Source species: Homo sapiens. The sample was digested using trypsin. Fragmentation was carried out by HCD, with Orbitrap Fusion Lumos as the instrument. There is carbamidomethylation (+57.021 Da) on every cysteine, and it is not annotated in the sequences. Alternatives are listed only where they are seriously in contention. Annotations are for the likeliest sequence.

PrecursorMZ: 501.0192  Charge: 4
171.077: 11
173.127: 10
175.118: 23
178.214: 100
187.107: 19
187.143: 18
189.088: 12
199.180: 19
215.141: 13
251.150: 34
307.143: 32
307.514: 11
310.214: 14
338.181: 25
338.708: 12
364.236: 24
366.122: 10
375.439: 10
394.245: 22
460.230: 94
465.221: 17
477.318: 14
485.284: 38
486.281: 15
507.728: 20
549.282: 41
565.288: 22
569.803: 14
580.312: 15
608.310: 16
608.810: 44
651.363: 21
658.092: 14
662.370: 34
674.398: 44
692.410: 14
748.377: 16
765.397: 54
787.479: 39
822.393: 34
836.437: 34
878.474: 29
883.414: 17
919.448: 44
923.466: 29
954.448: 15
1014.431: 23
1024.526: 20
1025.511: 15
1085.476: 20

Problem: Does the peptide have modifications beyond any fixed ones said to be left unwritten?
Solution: Yes; a diglycine remnant of ubiquitin on K16.

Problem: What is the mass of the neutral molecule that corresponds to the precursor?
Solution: Mass (neutral) 2000.048 Da, computed as (m/z − 1.00728) × 4.

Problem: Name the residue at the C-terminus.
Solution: It is arginine (R).

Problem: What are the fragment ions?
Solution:
ion	m/z
y1	175.118
b2	251.150
y2	338.181
b3	364.236
b4	477.318
y3	580.312
y4	651.363
b7-H2O	674.398
b7	692.410
y5-NH3	748.377
y5	765.397
y6	836.437
b9	878.474
y7	923.466
y8	1024.526

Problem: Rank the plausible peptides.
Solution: LHILASGADVTSANAK[GG]YR (99%)

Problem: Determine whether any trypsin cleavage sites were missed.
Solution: Missed cleavages: none.